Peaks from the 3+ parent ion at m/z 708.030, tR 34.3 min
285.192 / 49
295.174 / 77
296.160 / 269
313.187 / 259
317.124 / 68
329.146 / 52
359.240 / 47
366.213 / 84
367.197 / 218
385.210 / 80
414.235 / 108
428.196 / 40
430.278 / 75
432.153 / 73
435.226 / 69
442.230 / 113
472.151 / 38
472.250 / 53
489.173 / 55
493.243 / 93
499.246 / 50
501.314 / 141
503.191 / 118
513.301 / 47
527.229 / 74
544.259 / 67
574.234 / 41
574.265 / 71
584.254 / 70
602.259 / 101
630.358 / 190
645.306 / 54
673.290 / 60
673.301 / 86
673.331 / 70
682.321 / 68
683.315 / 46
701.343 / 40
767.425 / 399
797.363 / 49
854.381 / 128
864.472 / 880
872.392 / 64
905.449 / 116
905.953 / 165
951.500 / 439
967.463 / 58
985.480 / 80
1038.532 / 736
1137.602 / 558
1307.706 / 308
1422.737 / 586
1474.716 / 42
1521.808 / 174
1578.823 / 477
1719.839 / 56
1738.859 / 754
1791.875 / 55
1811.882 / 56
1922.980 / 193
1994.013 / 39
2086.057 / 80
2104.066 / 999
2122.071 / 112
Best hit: QALAC(cam)GVDGIVSSPHEAALAR
Match probability: 70%
Lower-ranked matches: QAIAC(cam)GVDGIVSSPHEAALAR [30%]
The sequence fits with Ile and with Leu.
Neutral mass: 2121.068 Da
Ion assignments (top candidate):
a3	285.19
b3-H2O	295.17
b3-NH3	296.16
b3	313.19
int. GVDG	329.15
y3	359.24
b4-H2O	366.21
b4-NH3	367.20
int. VDGI	385.21
y4	430.28
int. C(cam)GVD	432.15
y5	501.31
b5-NH3	527.23
b5	544.26
b6-NH3	584.25
y6	630.36
b7-NH3	683.32
y7	767.43
b8-H2O	797.36
b9-H2O	854.38
y8	864.47
b9	872.39
y18^2	905.45
y18^2+i	905.95
y9	951.50
b10-H2O	967.46
b10	985.48
y10	1038.53
y11	1137.60
y13	1307.71
y14	1422.74
b15-H2O	1474.72
y15	1521.81
y16	1578.82
y17	1738.86
y18-H2O	1791.88
y19	1922.98
y20	1994.01
p	2122.07

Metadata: Taxonomy: Caulobacter vibrioides NA1000. Sample details: strain: NA1000; material: whole cells. Enzyme: trypsin. The peptides were measured on timsTOF Pro.